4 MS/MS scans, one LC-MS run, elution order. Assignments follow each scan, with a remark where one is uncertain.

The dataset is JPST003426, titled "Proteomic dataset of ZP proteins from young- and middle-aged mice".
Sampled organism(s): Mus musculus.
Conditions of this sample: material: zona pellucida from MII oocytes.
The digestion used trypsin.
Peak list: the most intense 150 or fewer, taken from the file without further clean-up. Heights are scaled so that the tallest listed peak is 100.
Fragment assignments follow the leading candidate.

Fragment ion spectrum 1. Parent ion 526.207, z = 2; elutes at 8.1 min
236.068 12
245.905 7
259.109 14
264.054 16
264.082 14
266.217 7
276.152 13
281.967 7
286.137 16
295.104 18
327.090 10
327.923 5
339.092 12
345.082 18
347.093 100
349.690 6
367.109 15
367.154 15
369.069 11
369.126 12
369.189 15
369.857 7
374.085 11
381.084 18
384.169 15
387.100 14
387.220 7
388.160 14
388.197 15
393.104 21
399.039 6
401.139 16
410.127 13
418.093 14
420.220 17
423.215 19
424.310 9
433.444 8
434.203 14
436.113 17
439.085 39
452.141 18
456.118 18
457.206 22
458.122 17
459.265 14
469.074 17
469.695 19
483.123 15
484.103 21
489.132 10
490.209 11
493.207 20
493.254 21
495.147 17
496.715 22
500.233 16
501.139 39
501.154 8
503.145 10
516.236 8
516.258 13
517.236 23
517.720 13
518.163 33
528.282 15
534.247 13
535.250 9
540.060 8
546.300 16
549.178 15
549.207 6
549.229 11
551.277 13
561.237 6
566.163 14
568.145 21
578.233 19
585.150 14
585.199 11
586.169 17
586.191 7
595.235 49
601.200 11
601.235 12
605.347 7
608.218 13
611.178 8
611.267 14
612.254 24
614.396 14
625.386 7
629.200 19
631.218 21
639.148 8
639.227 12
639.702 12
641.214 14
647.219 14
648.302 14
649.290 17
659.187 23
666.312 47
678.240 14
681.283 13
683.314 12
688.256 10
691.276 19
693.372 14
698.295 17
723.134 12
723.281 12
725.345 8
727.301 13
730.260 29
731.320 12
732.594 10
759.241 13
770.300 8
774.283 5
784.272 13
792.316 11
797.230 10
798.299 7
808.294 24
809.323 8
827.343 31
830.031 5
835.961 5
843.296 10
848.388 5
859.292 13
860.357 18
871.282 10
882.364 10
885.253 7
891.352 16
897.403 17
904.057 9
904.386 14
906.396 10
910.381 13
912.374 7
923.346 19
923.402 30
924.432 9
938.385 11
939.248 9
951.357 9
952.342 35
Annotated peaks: y2 +EK at 276.152 | y3 +F at 423.215 | y4 +Q at 551.277 | y5 +D at 666.312 | b4 at 501.139 | b5 +Q at 629.200 | y4-NH3 at 534.247 | y5-H2O at 648.302 | y5-NH3 at 649.290 | y6-NH3 at 809.323 | y7-NH3 at 923.346 | b4-H2O at 483.123 | b4-NH3 at 484.103 | b5-H2O at 611.178 | b6-NH3 at 759.241 | a5 at 601.200 | y4-NH3 13C at 535.250
Leading candidate: Q[Ammonia-loss]NC[Carbamidomethyl]DQFEK (confidence 20%); alternatively QN[Ammonia-loss]C[Carbamidomethyl]DQFEK (confidence 20%)
The peaks do not settle the modification site.

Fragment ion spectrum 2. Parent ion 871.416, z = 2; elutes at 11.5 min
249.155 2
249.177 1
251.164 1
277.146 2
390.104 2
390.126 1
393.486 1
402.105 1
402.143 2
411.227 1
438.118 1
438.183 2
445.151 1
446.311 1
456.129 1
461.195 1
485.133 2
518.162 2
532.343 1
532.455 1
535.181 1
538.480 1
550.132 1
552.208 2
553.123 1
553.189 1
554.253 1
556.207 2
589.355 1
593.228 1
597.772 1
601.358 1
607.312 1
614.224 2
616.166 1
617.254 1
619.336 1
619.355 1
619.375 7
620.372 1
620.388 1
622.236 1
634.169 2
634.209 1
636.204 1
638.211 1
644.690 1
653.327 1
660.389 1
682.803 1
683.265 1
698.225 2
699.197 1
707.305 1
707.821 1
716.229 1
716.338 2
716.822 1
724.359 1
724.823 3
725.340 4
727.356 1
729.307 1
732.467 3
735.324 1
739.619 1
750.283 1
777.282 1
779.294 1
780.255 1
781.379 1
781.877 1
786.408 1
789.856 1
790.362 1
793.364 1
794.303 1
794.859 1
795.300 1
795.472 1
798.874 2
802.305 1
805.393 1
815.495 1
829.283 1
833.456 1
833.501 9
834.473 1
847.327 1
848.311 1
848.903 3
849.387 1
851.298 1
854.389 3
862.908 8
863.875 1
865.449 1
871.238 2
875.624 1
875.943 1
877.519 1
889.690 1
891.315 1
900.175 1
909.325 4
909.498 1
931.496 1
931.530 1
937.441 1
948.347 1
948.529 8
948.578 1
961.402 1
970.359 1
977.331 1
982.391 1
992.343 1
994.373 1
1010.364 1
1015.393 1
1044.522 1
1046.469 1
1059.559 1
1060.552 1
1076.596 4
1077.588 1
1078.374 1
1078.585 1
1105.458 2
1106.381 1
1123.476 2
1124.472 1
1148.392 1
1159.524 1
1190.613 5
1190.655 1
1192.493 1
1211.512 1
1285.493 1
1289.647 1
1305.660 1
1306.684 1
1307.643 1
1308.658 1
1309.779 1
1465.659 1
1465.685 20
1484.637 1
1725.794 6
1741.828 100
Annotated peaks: y4 at 532.343 | y5 +S at 619.375 | y6 +I at 732.467 | y7 +T at 833.501 | y8 +D at 948.529 | y9 +Q at 1076.596 | y10 +N at 1190.655 | y11 +D at 1305.660 | y11(2+) at 653.327 | y12 +C[Carbamidomethyl] at 1465.685 | b4 at 552.208 | b6 +NQ at 794.303 | b7 +D at 909.325 | b8 +T at 1010.364 | b9 +I at 1123.476 | y5-H2O at 601.358 | y7-H2O at 815.495 | y8-NH3 at 931.496 | y9-NH3 at 1059.559 | y12-H2O(2+) at 724.359 | y12-NH3(2+) at 724.823 | y13-NH3(2+) at 781.379 | b6-NH3 at 777.282 | b7-H2O at 891.315 | b9-H2O at 1105.458 | b10-H2O at 1192.493 | b13-NH3(2+) at 789.856 | a2 at 249.155 | a8 at 982.391 | precursor-NH3(2+) at 862.908 | precursor at 1741.828 | internal C[Carbamidomethyl]DN at 390.104 | internal C[Carbamidomethyl]DNQ at 518.162 | y13-NH3(2+) 13C at 781.877 | b13-NH3(2+) 13C at 790.362 | b9 13C at 1124.472
Leading candidate: YIC[Carbamidomethyl]DNQDTISSK[Carbamidomethyl]LK (confidence 65%); alternatively YIC[Carbamidomethyl]DNQDTISSKLK[Carbamidomethyl] (confidence 5%)
The peaks do not settle the modification site.

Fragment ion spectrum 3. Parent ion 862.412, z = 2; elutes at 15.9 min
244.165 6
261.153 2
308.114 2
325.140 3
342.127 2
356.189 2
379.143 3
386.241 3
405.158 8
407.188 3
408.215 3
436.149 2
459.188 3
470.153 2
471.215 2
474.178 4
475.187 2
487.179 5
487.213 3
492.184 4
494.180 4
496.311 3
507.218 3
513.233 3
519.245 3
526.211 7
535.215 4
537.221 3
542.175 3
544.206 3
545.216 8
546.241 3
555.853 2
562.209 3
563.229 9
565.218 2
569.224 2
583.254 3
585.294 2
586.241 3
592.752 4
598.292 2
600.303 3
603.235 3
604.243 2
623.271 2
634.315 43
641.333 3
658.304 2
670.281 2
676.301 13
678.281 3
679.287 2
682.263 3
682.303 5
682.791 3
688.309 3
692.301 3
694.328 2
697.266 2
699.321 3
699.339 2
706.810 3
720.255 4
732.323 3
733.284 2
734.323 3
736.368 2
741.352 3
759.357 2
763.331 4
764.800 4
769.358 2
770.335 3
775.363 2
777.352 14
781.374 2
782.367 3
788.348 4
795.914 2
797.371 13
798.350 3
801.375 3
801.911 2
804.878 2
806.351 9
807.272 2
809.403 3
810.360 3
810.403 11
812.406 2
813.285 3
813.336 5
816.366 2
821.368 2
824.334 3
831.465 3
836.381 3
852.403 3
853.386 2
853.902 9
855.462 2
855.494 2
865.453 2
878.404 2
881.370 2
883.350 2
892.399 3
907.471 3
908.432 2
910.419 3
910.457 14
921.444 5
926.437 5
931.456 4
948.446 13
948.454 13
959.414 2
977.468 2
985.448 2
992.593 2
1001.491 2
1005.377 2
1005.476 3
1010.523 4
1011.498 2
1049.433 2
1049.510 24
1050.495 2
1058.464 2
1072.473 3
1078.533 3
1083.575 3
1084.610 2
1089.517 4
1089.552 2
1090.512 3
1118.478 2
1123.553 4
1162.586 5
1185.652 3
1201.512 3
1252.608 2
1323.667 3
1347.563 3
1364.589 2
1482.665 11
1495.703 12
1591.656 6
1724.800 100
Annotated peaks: y2 +NK at 261.153 | y3 +F at 408.215 | y5 +PE at 634.315 | y6 +Y at 797.371 | y7 +L at 910.457 | y9 +NV at 1123.553 | y10 +E at 1252.608 | y12 +QD at 1495.703 | y13(2+) +L at 804.878 | b3 +NLQ at 356.189 | b4 +D at 471.215 | b8 at 926.437 | b9 +Y at 1089.517 | y4-H2O at 519.245 | b6-NH3 at 697.266 | b8-H2O at 908.432 | b9-NH3 at 1072.473 | precursor-NH3(2+) at 853.386 | b9 13C at 1090.512
Leading candidate: NLQDENVLYPEFNK with an M+1 precursor (confidence 80%)

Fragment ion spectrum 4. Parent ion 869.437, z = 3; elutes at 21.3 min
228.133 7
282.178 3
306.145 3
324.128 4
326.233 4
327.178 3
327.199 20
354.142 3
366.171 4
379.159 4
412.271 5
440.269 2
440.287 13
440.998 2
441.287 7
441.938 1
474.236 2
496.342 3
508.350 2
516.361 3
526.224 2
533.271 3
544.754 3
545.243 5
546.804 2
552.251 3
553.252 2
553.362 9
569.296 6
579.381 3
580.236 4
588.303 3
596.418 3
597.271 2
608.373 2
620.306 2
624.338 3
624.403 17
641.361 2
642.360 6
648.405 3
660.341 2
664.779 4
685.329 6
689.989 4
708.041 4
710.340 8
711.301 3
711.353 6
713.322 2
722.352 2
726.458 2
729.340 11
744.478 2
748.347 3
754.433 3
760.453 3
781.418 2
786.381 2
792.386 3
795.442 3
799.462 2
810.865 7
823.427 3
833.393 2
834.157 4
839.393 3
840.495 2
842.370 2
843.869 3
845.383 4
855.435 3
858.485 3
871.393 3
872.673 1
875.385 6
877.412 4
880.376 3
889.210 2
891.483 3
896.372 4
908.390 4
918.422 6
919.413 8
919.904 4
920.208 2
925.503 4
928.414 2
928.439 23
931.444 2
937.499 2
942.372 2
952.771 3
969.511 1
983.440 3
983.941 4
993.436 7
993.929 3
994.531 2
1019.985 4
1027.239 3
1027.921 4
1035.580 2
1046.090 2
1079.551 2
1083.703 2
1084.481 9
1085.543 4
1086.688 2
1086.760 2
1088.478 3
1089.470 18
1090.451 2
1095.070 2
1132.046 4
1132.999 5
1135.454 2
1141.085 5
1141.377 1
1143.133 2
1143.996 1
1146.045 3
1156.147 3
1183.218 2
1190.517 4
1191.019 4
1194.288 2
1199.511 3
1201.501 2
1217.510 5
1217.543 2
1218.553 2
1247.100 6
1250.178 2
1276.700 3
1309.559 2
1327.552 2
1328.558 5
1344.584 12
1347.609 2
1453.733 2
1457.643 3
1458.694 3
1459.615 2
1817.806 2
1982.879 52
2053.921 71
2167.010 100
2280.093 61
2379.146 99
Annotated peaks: -
Leading candidate: no peptide assigned